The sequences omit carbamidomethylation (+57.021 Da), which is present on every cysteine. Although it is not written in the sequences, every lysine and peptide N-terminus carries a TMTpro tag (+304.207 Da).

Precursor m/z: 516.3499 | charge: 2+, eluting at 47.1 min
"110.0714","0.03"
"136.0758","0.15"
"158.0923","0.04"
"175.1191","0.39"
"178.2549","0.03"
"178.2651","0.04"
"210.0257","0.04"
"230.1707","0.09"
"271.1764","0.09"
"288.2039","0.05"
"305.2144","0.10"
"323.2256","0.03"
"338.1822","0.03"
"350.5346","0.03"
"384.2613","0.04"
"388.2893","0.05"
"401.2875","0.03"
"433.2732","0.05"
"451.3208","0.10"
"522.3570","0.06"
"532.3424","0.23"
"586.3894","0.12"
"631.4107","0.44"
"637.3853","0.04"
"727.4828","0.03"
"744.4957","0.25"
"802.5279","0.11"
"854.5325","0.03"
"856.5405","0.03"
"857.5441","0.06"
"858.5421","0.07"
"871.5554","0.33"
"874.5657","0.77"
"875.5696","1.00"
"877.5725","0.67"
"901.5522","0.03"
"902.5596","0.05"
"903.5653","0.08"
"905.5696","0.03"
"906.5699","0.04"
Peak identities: 175.12 (y1 +R) | 288.20 (y2 +L) | 401.29 (y3 +I) | 433.27 (b2 +GA) | 532.34 (b3 +V) | 631.41 (b4 +V) | 744.50 (b5 +I) | 158.09 (y1-NH3) | 271.18 (y2-NH3) | 384.26 (y3-NH3) | 305.21 (cleaved tag)
Hits:
1) GAVVILR | 0.99
Formula: C41[13C]7H87N11[15N]2O11
Mass error: +2.8 ppm
Matched intensity: 29%
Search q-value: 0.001
Taxon: Mus musculus
Neutral mass: 1030.685 Da
Residues the ladder does not order: G1-A2

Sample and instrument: organism=Mus musculus. Sample details: material: heart. Proteins were subjected to digestion with trypsin. The peptide ions were fragmented by HCD; the mass spectrometer was Orbitrap Fusion Lumos.